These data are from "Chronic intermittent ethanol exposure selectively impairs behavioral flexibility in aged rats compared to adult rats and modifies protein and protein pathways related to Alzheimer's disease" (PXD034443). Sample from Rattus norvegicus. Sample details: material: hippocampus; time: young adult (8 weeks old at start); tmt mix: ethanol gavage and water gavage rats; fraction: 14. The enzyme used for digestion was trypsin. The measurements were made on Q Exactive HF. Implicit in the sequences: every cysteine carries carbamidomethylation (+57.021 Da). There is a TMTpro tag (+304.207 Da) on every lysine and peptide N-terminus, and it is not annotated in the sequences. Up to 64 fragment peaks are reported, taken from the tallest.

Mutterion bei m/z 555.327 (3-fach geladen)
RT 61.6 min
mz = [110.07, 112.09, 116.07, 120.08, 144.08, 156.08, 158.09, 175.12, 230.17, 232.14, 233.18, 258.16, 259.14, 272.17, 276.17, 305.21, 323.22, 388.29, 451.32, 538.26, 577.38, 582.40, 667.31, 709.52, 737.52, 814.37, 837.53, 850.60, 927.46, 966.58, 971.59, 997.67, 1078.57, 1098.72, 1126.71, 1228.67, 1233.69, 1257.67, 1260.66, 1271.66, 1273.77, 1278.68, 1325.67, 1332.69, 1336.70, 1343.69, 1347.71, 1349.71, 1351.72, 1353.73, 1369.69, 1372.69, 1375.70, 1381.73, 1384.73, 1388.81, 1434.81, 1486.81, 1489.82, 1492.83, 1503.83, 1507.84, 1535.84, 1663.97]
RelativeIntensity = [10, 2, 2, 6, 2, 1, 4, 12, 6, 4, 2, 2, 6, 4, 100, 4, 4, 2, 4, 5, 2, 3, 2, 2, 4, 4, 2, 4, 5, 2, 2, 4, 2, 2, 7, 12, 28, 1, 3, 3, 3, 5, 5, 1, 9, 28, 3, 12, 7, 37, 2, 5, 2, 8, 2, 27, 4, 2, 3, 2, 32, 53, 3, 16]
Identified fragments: {"y1+": 175.12, "y2+": 276.17, "y4+": 538.26, "y5+": 667.31, "y6+": 814.37, "y7+": 927.46, "b1+": 737.52, "b2+": 850.60, "b3+": 997.67, "b4+": 1126.71, "b5+": 1273.77, "b6+": 1388.81, "y1-NH3+": 158.09, "y2-H2O+": 258.16, "y2-NH3+": 259.14, "a1+": 709.52, "a4+": 1098.72, "precursor+": 1663.97, "imm. R-NH3": 112.09, "imm. F": 120.08, "intact tag": 305.21}
Top candidate: KLFEFDTR, 99%
Mods: only the fixed ones | Formula: C65[13C]14H124N14[15N]4O20 | Explained intensity: 40% | Backbone bonds with an ion: 7 of 7 | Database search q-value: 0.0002 | From protein: WD repeat domain phosphoinositide-interacting protein 4 (Wdr45, Q5U2Y0) | Location: 134-141 | Observed mass: 1662.959 Da